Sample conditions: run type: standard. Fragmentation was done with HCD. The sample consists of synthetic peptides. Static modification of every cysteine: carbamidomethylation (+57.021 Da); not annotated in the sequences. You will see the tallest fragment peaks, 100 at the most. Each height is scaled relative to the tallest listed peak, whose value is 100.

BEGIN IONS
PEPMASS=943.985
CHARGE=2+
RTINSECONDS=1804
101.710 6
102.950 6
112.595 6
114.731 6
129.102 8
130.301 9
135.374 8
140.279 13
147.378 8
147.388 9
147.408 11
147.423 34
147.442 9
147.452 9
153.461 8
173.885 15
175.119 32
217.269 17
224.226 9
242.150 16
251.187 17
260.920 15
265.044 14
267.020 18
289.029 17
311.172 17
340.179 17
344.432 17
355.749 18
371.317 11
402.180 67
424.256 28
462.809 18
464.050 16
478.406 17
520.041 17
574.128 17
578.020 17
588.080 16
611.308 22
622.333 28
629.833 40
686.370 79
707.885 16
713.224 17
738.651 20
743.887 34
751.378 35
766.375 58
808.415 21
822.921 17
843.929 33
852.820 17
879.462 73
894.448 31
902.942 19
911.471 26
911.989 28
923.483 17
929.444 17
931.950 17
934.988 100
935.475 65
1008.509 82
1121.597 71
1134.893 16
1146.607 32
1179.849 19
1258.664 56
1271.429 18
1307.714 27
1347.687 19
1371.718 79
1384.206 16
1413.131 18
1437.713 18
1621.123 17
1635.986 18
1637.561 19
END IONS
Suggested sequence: VTAEDLHLEKETAFQR
Probability correct: 99%
Alternative assignments: nothing close
PTMs: none
Molecular formula: C82H131N23O28
Matched intensity: 45%
Bond coverage: 13 of 15
Measured neutral mass: 1885.955 Da
Peak identities: y_1 = 175.119, b_6-H2O = 611.308, y_5 = 622.333, y_10^2 = 629.833, y_11^2 = 686.370, y_12^2 = 743.887, y_6 = 751.378, b_7 = 766.375, y_13^2 = 808.415, y_14^2 = 843.929, b_8 = 879.462, y_15^2 = 894.448, p-H2O^2 = 934.988, p-NH3^2 = 935.475, b_9 = 1008.509, y_9 = 1121.597, y_10 = 1258.664, b_13 = 1437.713